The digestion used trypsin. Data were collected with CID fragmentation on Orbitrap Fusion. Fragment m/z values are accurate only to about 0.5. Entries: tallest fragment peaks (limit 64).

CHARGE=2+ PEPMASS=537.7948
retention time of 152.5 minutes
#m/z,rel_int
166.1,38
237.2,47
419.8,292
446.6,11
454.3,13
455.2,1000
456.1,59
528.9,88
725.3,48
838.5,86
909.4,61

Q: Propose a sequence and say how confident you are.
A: (tmt)-YAFNLAF
Certainty: secure, 99%

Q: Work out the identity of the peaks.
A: 528.9 precursor-H2O²⁺ | 838.5 b5 | 909.4 b6 | 725.3 b4 | 237.2 y2 | 166.1 y1

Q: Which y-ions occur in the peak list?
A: y1 and y2.

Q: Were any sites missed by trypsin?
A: No.

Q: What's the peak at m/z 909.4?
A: The peak at m/z 909.4 comes from b6, that is, the first 6 residues (YAFNLA), charge 1+.

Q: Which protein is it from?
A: Uncharacterized protein (PAPYR_3532, A0ABQ8UMX4), residues 50 to 56.